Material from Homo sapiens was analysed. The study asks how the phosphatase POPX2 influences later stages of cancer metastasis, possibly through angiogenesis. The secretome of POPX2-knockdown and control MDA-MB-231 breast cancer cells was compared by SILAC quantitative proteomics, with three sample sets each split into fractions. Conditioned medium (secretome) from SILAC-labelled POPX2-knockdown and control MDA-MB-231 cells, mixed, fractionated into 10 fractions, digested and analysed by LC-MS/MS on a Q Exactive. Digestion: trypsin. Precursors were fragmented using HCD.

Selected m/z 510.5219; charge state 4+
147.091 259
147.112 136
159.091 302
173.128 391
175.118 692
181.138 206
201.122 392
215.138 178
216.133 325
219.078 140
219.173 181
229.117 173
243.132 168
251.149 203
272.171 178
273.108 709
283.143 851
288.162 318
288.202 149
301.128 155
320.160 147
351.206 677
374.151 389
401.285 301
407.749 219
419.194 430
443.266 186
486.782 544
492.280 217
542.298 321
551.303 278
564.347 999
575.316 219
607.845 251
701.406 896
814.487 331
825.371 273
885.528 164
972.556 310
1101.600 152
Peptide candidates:
* SKIYM[Oxidation]ADLESALHYILR - secure, 99%
PTMs: oxidation on M5
Calculated monoisotopic mass: 2038.0557 Da
Precursor mass error: +1.3 ppm
Share of listed intensity explained: 69%
Bond coverage: 13 of 16
Source protein: Sulfhydryl oxidase 1 (QSOX1, O00391)
Residues: 297-313
Species: Homo sapiens
Residues whose order the peaks leave open: S1-K2, I3-Y4, A6-D7
Peak identities: y1 (175.12), internal DL-CO (201.12), internal LE-CO (215.14), b2 (216.13), internal M[Oxidation]A (219.08), internal DL (229.12), internal LE (243.13), internal LH (251.15), y6 3+ (272.17), y2 (288.20), internal HY (301.13), b5 2+ (320.16), y5 2+ (351.21), y3 (401.29), y6 2+ (407.75), y7 2+ (443.27), y8 2+ (486.78), b4 (492.28), y9-H2O 2+ (542.30), y9 2+ (551.30), y4 (564.35), b5-CH4SO (575.32), y10 2+ (607.85), y5 (701.41), y6 (814.49), b7 (825.37), y7 (885.53), y8 (972.56), y9 (1101.60)